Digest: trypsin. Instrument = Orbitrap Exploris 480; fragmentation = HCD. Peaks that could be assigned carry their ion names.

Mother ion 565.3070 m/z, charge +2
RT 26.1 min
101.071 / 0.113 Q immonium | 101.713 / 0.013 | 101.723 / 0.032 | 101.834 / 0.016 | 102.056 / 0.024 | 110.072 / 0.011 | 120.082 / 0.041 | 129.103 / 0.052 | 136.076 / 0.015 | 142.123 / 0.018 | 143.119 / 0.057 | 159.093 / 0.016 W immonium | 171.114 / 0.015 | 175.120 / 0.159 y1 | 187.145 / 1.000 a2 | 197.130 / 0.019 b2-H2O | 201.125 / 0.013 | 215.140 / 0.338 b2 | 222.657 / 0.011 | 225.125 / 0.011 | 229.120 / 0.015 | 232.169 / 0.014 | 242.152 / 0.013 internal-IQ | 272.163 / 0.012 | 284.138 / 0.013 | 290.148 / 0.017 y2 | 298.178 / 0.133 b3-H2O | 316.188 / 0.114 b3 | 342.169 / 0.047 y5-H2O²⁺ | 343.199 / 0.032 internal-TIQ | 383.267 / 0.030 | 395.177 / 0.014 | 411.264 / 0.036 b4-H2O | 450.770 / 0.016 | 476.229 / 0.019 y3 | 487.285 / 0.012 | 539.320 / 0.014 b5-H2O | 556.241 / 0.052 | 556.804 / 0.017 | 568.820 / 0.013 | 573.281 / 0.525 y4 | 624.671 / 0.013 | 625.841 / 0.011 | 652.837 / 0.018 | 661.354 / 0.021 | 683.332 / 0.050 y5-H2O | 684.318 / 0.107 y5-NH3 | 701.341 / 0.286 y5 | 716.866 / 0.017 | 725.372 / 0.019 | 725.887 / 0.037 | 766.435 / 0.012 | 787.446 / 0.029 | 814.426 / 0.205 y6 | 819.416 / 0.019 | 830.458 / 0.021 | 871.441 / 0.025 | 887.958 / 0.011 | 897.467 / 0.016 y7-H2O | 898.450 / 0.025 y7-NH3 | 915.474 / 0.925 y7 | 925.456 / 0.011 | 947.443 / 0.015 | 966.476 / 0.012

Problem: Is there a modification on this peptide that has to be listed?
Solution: No modifications to list.

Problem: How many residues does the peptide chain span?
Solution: 9 amino acid residues.

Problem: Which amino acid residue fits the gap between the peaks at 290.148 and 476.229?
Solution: The step is 186.081; tryptophan (W) has residue mass 186.079 and matches it.

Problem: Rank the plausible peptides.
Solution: {"TITIQPWDR": 0.99}

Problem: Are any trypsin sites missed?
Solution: Zero.

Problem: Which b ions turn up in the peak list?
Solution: b2 and b3.

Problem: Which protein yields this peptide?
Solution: Ribosome-recycling factor (frr, A0A4P6HIY7, Solidesulfovibrio carbinolicus), residues 63 to 71.